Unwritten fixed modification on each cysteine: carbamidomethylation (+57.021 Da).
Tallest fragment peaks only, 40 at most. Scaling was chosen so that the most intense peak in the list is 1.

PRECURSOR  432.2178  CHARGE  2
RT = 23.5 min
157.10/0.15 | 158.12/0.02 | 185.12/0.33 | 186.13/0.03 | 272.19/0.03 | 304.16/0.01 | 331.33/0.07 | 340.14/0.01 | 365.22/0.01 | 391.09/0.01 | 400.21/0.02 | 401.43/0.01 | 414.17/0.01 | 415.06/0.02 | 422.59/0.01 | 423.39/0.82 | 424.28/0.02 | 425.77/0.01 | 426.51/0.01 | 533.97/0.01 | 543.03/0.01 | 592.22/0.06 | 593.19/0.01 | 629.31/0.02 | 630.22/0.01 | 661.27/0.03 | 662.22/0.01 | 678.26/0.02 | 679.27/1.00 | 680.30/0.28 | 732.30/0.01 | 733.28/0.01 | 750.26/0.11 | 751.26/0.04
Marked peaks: 592.22 y_4, 679.27 y_5 +S, 750.26 y_6 +A, 185.12 b_2 +LA, 272.19 b_3 +S, 661.27 y_5-H2O, 331.33 y_5-H2O 2+, 157.10 a_2, 423.39 p-H2O 2+, 593.19 y_4 isotope, 680.30 y_5 isotope, 751.26 y_6 isotope
Proposed sequence: LASYM(+15.99)EK(+6.02)
Estimated confidence: probable, 95%
Other contenders: none found
Modified residues: oxidation on M5 and a heavy SILAC label on K7
Calculated mass: 862.4202 Da
Mass error: +1.0 ppm
Intensity explained: 90%
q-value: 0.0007
Observed mass: 862.421 Da
Order not fixed by the main ion series: Y4-K7

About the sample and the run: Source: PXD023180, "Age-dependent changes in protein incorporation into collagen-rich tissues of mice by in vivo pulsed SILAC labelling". Source species: Mus musculus. Recorded for this sample: treatment: pulsed SILAC heavy lysine diet. The peptides come from proteins digested with trypsin. Peptides were fragmented with CID. Fragment masses are of low resolution, good to about 0.5 m/z.